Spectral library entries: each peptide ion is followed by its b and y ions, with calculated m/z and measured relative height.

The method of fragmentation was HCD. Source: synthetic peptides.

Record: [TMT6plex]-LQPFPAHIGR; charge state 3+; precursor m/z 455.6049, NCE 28
471.313, 999 b_2 / 650.373, 749 y_6 / 325.690, 210 y_6^2 / 482.283, 140 y_4 / 715.434, 130 b_4 / 553.320, 100 y_5
241.645, 90 y_4^2 / 345.224, 70 y_3 / 343.254, 50 b_1 / 232.140, 30 y_2 / 883.524, 30 b_6 / 175.119, 20 y_1
797.442, 20 y_7 / 277.164, 10 y_5^2 / 510.795, 10 b_7^2 / 568.366, 10 b_3

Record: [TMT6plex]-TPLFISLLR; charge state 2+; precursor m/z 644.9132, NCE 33
958.608, 999 y_8 / 331.218, 629 b_1 / 175.119, 300 y_1 / 688.423, 190 b_4 / 888.539, 170 b_6 / 1001.623, 110 b_7
1114.707, 100 b_8 / 541.355, 90 b_3 / 801.507, 90 b_5 / 748.472, 80 y_6 / 488.319, 40 y_4 / 601.403, 40 y_5
861.556, 40 y_7 / 288.203, 20 y_2 / 479.808, 20 y_8^2

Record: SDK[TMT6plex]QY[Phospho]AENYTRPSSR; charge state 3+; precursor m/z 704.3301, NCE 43
446.236, 999 y_4 / 175.119, 799 y_1 / 560.324, 380 b_3 / 490.749, 370 y_8^2 / 688.383, 360 b_4 / 203.066, 180 b_2
433.728, 170 y_7^2 / 590.789, 160 y_10^2 / 280.666, 120 b_3^2 / 262.151, 100 y_2 / 931.412, 90 b_5 / 833.377, 80 b_11^2
352.196, 70 y_6^2

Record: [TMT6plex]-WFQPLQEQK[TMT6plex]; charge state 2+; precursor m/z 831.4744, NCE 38
971.572, 999 y_6 / 416.250, 929 b_1 / 691.377, 929 b_3 / 563.318, 699 b_2 / 504.334, 460 y_2 / 376.276, 430 y_1
633.377, 330 y_3 / 761.435, 270 y_4 / 1246.699, 160 y_8 / 901.513, 140 b_5 / 874.520, 100 y_5 / 1029.572, 100 b_6
1099.631, 90 y_7 / 1158.615, 80 b_7 / 788.429, 50 b_4 / 486.290, 40 y_6^2 / 1286.673, 40 b_8

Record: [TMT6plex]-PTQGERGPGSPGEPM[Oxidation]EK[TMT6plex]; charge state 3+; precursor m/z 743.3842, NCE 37
376.276, 999 y_1 / 740.373, 749 b_13^2 / 505.318, 708 y_2 / 742.393, 583 b_5 / 556.329, 354 b_3 / 449.751, 333 b_6^2
428.271, 312 b_2 / 613.351, 270 b_4 / 675.852, 270 b_12^2 / 1479.739, 270 b_13 / 1852.870, 229 b_16 / 375.207, 208 y_4^2
598.815, 208 b_10^2 / 749.406, 187 y_4 / 1196.622, 187 b_10 / 555.299, 146 b_9^2 / 788.899, 146 b_14^2 / 898.494, 146 b_6
478.262, 83 b_7^2 / 652.354, 62 y_3 / 1350.696, 62 b_12 / 327.223, 42 b_1 / 647.341, 42 b_11^2

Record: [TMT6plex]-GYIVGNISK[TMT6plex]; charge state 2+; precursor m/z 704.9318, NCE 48
450.255, 999 b_2 / 287.192, 679 b_1 / 563.339, 450 b_3 / 463.308, 280 y_2 / 376.276, 210 y_1 / 662.407, 140 b_4
833.472, 130 b_6 / 719.429, 110 b_5 / 747.456, 100 y_5 / 576.392, 60 y_3 / 846.525, 60 y_6 / 690.435, 40 y_4

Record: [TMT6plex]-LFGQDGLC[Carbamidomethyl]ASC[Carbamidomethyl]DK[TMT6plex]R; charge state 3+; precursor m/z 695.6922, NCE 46
343.254, 999 b_1 / 175.119, 859 y_1 / 490.323, 589 b_2 / 790.430, 579 b_5 / 847.451, 509 b_6 / 266.692, 490 y_2^2
547.344, 460 b_3 / 532.377, 440 y_2 / 675.403, 230 b_4 / 647.404, 220 y_3 / 960.535, 100 b_7 / 965.504, 90 y_6
1125.534, 90 y_7 / 894.466, 80 y_5 / 1295.640, 60 y_9 / 563.271, 40 y_7^2 / 807.434, 40 y_4 / 324.206, 30 y_3^2
447.737, 30 y_5^2 / 483.255, 30 y_6^2 / 798.377, 20 y_12^2 / 871.911, 20 y_13^2 / 1595.747, 20 y_12

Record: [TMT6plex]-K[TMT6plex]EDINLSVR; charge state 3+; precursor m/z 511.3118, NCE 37
416.252, 999 b_3^2 / 529.816, 699 b_5^2 / 175.119, 589 y_1 / 701.430, 350 y_6 / 586.358, 270 b_6^2 / 629.874, 270 b_7^2
472.794, 160 b_4^2 / 679.408, 160 b_8^2 / 358.739, 110 b_2^2 / 588.346, 100 y_5 / 816.457, 70 y_7 / 294.218, 60 b_1^2
474.303, 60 y_4 / 945.500, 60 y_8 / 361.219, 50 y_3 / 274.187, 40 y_2 / 831.498, 20 b_3 / 1058.625, 20 b_5

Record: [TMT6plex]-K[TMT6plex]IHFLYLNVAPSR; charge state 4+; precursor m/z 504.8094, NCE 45
419.289, 999 b_3^2 / 492.823, 500 b_4^2 / 175.119, 280 y_1 / 549.365, 280 b_5^2 / 359.204, 250 y_3 / 350.760, 200 b_2^2
430.241, 180 y_4 / 294.218, 100 b_1^2 / 643.352, 100 y_6 / 630.897, 90 b_6^2 / 529.309, 60 y_5 / 587.428, 60 b_1
262.151, 40 y_2 / 700.512, 40 b_2 / 279.862, 30 b_3^3 / 756.436, 30 y_7 / 837.571, 30 b_3 / 180.106, 20 y_3^2
328.885, 20 b_4^3 / 744.461, 10 b_8^2 / 919.500, 10 y_8

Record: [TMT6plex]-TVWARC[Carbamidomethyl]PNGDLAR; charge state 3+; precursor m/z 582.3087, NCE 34
693.843, 999 b_10^2 / 359.240, 509 y_3 / 175.119, 340 y_1 / 742.384, 270 y_7 / 422.256, 210 b_5^2 / 750.385, 210 b_11^2
785.904, 170 b_12^2 / 430.286, 150 b_2 / 616.366, 120 b_3 / 645.331, 100 y_6 / 502.271, 90 b_6^2 / 902.415, 90 y_8
331.218, 80 b_1 / 687.403, 80 b_4 / 658.320, 70 y_11^2 / 707.854, 70 y_12^2 / 371.696, 60 y_7^2 / 531.289, 60 y_5
607.819, 50 b_8^2 / 451.711, 40 y_8^2 / 636.329, 40 b_9^2 / 565.280, 30 y_10^2 / 246.156, 20 y_2 / 474.267, 20 y_4

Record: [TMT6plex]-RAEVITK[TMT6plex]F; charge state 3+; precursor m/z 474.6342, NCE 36
624.392, 999 y_3 / 523.344, 719 y_2 / 343.213, 440 b_4^2 / 737.476, 300 y_4 / 166.086, 240 y_1 / 685.419, 220 b_4
386.271, 200 b_1 / 899.551, 200 b_6 / 369.242, 140 y_4^2 / 193.639, 130 b_1^2 / 450.279, 90 b_6^2 / 798.503, 80 b_5
1036.624, 70 y_7 / 399.755, 50 b_5^2 / 628.908, 30 b_7^2

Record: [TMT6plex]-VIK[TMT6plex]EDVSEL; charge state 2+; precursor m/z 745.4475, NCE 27
522.329, 999 b_5^2 / 679.900, 470 b_8^2 / 571.863, 280 b_6^2 / 615.379, 190 b_7^2 / 329.239, 120 b_1 / 464.815, 100 b_4^2
442.323, 50 b_2 / 1161.656, 30 y_8 / 348.177, 10 y_3 / 1048.572, 10 y_7

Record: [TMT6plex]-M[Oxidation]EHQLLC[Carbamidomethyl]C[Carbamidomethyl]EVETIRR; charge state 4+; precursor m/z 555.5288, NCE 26
386.186, 999 b_4^2 / 668.329, 789 y_10^2 / 724.871, 752 y_11^2 / 611.787, 579 y_9^2 / 442.729, 493 b_5^2 / 643.307, 370 b_3
322.157, 358 b_3^2 / 788.900, 284 y_12^2 / 387.235, 247 y_6^2 / 531.772, 173 y_8^2 / 175.119, 160 y_1 / 273.180, 148 y_4^2
499.271, 136 b_6^2 / 723.823, 111 b_9^2 / 506.248, 86 b_2 / 526.269, 62 y_12^3 / 408.194, 49 y_9^3 / 445.888, 49 y_10^3
571.956, 49 y_13^3 / 451.756, 37 y_7^2 / 659.301, 37 b_8^2 / 674.394, 37 y_5 / 331.220, 25 y_2 / 337.701, 25 y_5^2
682.332, 25 b_14^3 / 771.366, 25 b_4 / 997.534, 25 b_6 / 483.583, 12 y_11^3 / 837.878, 12 b_11^2